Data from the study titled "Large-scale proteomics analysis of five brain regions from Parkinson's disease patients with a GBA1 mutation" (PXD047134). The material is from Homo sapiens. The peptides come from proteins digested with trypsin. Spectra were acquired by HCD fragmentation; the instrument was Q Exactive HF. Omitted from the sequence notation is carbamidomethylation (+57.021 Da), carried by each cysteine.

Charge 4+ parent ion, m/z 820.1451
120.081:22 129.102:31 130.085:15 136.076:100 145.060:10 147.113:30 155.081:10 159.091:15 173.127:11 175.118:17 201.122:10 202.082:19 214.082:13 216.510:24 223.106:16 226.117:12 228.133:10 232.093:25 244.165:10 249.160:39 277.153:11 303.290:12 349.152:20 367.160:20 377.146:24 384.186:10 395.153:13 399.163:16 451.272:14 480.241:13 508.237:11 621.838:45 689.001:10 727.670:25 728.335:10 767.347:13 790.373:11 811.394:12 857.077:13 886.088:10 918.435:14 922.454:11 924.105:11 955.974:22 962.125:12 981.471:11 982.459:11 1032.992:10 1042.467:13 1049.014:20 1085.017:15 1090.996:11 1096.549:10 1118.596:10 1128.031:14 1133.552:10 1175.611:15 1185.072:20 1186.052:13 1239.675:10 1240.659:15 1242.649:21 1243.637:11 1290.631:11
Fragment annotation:
m/z 129.102: y1-H2O
m/z 130.085: y1-NH3
m/z 136.076: Y immonium
m/z 145.060: b2
m/z 147.113: y1
m/z 159.091: W immonium
m/z 173.127: int SI-CO
m/z 201.122: int SI
m/z 202.082: int NS
m/z 214.082: b3-H2O
m/z 228.133: int LN
m/z 232.093: b3
m/z 249.160: int YL-CO
m/z 277.153: int YL
m/z 367.160: a4
m/z 377.146: b4-H2O
m/z 395.153: b4
m/z 451.272: y7++
m/z 480.241: a5
m/z 508.237: b5
m/z 621.838: y10++
m/z 790.373: y20+++
m/z 857.077: y22+++
m/z 886.088: y23+++
m/z 924.105: y24+++
m/z 955.974: y16++
m/z 1049.014: y17++
m/z 1128.031: y19++
m/z 1185.072: y20++
m/z 1242.649: y10
Proposed sequence: SGSYLNSSINSAWSEHSLDPEDIRDELKK (confidence 0.90)
Elemental formula: C140H217N39O52; Share of listed intensity explained: 58%; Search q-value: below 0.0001; Protein match: Metabotropic glycine receptor (GPR158, Q5T848); Location: 692-720; Taxon: Homo sapiens; Order taken from the database: S1-G2, S8-I9, S11-A12, S14-D19, P20-D22, I23-K28